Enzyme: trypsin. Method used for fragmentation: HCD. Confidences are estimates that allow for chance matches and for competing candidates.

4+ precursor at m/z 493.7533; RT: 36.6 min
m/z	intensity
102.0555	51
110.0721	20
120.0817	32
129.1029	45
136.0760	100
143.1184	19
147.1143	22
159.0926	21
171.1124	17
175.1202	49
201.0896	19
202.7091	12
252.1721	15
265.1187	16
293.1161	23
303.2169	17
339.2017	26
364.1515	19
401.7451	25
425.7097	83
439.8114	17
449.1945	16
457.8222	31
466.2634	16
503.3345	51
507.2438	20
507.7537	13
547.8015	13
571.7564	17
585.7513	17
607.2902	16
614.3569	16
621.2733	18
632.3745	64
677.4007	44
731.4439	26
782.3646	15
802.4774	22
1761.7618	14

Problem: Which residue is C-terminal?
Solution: Residue: arginine (R).

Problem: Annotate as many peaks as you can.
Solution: {"175.1202": "y1 +R", "303.2169": "y2 +K", "503.3345": "y4 +SL", "252.1721": "y4^2+", "632.3745": "y5 +E", "731.4439": "y6 +V", "802.4774": "y7 +A", "401.7451": "y7^2+", "466.2634": "y8^2+ +E", "547.8015": "y9^2+ +Y", "585.7513": "b10^2+", "621.2733": "b11^2+ +A", "614.3569": "y5-18", "143.1184": "AV-28 internal", "171.1124": "AV internal", "201.0896": "EA internal", "265.1187": "YE-28 internal", "293.1161": "YE internal", "364.1515": "YEA internal", "102.0555": "immonium E", "110.0721": "immonium H", "136.0760": "immonium Y"}

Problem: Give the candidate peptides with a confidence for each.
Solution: [Gln->pyro-Glu]-QTDHKEGVYEAVESLKR
Match confidence: 99%

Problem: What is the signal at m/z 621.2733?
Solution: Identity of m/z 621.2733: b11^2+ - the first 11 residues (QTDHKEGVYEA), charge 2+.

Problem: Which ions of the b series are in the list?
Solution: b10 and b11.